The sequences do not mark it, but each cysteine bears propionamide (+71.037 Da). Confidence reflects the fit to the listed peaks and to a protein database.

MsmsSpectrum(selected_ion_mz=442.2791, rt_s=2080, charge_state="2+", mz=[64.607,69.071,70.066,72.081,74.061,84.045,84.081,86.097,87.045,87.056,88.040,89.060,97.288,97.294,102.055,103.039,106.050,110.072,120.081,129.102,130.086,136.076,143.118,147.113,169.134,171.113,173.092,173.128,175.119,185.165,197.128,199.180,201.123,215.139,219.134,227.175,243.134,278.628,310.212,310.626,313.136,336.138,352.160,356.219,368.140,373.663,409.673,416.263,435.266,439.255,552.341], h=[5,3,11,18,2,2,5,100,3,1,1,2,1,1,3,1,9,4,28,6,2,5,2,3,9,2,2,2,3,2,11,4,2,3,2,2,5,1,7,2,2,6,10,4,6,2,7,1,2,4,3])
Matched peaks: 106.050 -> y1 +S; 219.134 -> y2 +I; 243.134 -> b2 +EL; 356.219 -> b3 +L; 552.341 -> b5 +PV; 88.040 -> y1-H2O; 201.123 -> y2-H2O; 435.266 -> b4-H2O; 102.055 -> a1; 215.139 -> a2; 169.134 -> int PV-CO; 197.128 -> int PV; 199.180 -> int LL-CO; 227.175 -> int LL; 310.212 -> int LPV; 70.066 -> P immonium; 72.081 -> V immonium; 84.045 -> E-H2O immonium; 86.097 -> L/I immonium
Ranked matches: {"ELLPVLIS": "about even, 45%"}

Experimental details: The biological source of the sample is Homo sapiens. Experimental condition: material: cerebral thrombus; clinical group: acute ischemic stroke with large vessel occlusion; treatment: mechanical thrombectomy; extract: gel portion 130-40 kDa, in-gel tryptic digest. Protease for the digest: trypsin. MS/MS on Q Exactive, fragmentation by HCD.